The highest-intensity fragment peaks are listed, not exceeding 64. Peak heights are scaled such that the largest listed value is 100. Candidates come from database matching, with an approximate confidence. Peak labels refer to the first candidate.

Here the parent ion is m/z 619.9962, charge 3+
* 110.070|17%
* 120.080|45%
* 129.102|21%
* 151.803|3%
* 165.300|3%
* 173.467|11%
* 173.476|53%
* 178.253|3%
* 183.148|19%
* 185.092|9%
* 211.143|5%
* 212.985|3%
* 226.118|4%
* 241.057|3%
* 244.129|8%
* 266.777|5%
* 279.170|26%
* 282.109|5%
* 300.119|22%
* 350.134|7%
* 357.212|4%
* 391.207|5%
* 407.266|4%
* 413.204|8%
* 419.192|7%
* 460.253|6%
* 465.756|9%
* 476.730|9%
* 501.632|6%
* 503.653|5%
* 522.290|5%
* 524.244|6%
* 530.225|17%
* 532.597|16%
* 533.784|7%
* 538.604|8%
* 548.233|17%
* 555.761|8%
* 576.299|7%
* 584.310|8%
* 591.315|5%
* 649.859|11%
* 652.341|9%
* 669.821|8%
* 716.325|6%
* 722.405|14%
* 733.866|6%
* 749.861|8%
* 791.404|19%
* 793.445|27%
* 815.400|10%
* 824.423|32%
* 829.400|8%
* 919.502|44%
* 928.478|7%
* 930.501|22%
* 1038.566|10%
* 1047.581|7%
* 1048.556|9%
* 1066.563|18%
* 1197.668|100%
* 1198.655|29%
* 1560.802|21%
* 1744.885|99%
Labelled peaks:
110.070: immonium H
120.080: immonium F
183.148: a2
185.092: PS internal
211.143: b2
244.129: DK internal
279.170: y2
282.109: PSD-H2O internal
300.119: PSD internal
350.134: SDF internal
357.212: LDK internal
407.266: y3
413.204: b4
465.756: y8^2
522.290: y4
548.233: PSDFT internal
649.859: y12^2
722.405: y6
793.445: y7
824.423: y15^2
829.400: b8
928.478: b9
930.501: y8
1197.668: y11
1560.802: y14
1744.885: y16
Best candidate: LPSDFTPAVHASLDKFL
Chance of being right: 99%
Modifications: none | Calculated monoisotopic mass: 1856.9672 Da | Precursor error: -0.3 ppm | Bond coverage: 13 of 16 | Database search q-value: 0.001 | Species: Bos taurus | Neutral mass: 1856.967 Da | Residues whose order the peaks leave open: P7-A8, S12-L13, F16-L17

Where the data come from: The biological source of the sample is Homo sapiens. Experimental condition: material: B lymphoblastoid cells (EBV-transformed), HLA-DQ8 immunopurified peptides; extract: anti-HLA-DQ immunoaffinity, acid elution. Enzyme field: none; sample not digested. The peptides were measured on Orbitrap Fusion.